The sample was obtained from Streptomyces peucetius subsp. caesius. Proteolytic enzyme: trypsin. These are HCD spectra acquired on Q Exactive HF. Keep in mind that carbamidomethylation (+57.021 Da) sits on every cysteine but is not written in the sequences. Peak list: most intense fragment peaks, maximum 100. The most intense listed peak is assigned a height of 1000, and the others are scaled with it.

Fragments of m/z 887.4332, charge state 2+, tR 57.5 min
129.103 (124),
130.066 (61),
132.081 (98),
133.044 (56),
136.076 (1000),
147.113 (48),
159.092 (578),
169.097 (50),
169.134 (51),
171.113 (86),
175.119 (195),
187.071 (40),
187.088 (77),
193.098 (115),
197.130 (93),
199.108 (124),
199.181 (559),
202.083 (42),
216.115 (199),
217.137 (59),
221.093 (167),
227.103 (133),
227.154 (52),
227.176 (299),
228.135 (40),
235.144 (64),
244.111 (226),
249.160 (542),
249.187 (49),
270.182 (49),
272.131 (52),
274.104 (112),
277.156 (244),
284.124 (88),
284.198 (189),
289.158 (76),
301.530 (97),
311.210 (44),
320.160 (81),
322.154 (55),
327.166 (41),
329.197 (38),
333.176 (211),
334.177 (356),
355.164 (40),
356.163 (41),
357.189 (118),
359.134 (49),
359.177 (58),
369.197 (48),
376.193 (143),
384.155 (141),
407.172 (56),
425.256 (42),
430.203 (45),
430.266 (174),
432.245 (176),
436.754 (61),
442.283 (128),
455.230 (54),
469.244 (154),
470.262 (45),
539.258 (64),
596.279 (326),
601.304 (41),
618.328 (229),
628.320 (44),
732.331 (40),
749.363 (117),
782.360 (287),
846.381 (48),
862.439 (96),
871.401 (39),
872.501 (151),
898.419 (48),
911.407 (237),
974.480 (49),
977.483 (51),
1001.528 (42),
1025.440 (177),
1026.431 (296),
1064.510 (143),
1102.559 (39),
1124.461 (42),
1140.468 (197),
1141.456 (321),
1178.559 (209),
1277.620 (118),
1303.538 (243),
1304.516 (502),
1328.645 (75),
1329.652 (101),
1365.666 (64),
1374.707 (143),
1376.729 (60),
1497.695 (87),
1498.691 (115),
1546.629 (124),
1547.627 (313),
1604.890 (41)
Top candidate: LYGYVNSDLMWVGEK
ID confidence: secure, 99%
Alternatives: nothing close
Modified residues: none; Theoretical neutral mass: 1772.8444 Da; Intensity explained: 34%; Observed mass: 1772.852 Da
Identified fragments: [(129.103, "y1-H2O"), (136.076, "Imm-Y"), (147.113, "y1"), (159.092, "Imm-W"), (249.160, "a2"), (277.156, "b2"), (320.160, "internal GYV"), (333.176, "y3"), (334.177, "b3"), (384.155, "internal YGY"), (432.245, "y4"), (601.304, "y5-NH3"), (618.328, "y5"), (732.331, "y6-NH3"), (749.363, "y6"), (862.439, "y7"), (977.483, "y8"), (1064.510, "y9"), (1178.559, "y10"), (1277.620, "y11"), (1497.695, "y13"), (1498.691, "b13")]